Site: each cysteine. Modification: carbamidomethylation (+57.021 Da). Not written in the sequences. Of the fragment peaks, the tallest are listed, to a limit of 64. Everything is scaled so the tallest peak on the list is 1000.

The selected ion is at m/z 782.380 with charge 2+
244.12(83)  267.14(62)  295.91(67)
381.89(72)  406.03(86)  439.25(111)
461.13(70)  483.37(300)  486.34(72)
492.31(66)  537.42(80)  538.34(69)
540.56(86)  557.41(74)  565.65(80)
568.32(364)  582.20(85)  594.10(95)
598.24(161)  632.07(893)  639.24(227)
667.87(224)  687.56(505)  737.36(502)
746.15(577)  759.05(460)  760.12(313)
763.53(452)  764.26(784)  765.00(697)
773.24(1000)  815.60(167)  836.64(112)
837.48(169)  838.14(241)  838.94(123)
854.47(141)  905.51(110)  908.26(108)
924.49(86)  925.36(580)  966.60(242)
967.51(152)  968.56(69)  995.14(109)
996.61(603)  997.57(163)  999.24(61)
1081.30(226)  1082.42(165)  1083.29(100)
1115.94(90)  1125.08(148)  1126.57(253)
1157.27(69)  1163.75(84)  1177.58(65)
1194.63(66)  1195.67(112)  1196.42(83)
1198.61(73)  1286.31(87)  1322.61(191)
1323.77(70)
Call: TAEHEAAQQDLQSK(+8) - 99%
Modified residues: a heavy SILAC label on K14; Calculated mass: 1562.7416 Da; Bonds covered: 10 of 13; Source protein: Kinectin (KTN1, Q86UP2); Protein positions: 508-521; Species: Homo sapiens; Measured neutral mass: 1562.745 Da
Peak assignments:
483.37,y4
598.24,y5
854.47,y7
925.36,y8
996.61,y9
632.07,y11^2+
439.25,b4
568.32,b5
639.24,b6
838.14,b8
966.60,b9
1081.30,b10
1194.63,b11
1322.61,b12
837.48,y7-NH3
1177.58,b11-NH3
773.24,parent-H2O^2+
967.51,b9 13C
997.57,y9 13C
1082.42,b10 13C
1323.77,b12 13C

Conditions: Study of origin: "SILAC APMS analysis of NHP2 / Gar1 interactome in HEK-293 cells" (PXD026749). The sample was sourced from Homo sapiens. Triple SILAC (K0R0 control, K4R6 GFP-NHP2, K8R10 GFP-GAR1) HEK293 Flp-In T-REx cells; GFP-Trap IP, pooled beads, SDS elution, SDS-PAGE, 10 gel slices, in-gel trypsin digestion; nanoLC-MS/MS on LTQ Orbitrap Elite with CID ion-trap MS/MS. Experimental condition: strain: HEK293 Flp-In T-REx; material: GFP-Trap immunoprecipitate from whole-cell extract; treatment: doxycycline induction of GFP-tagged bait; time: 3 h induction; extract: SDS-PAGE gel slices, in-gel trypsin digest; mixed silac conditions: parental control cells (light), GFP-NHP2 (medium), GFP-GAR1 (heavy). Proteins were subjected to digestion with trypsin. Instrument of acquisition: LTQ Orbitrap Elite. Fragment tolerance: 0.5 m/z.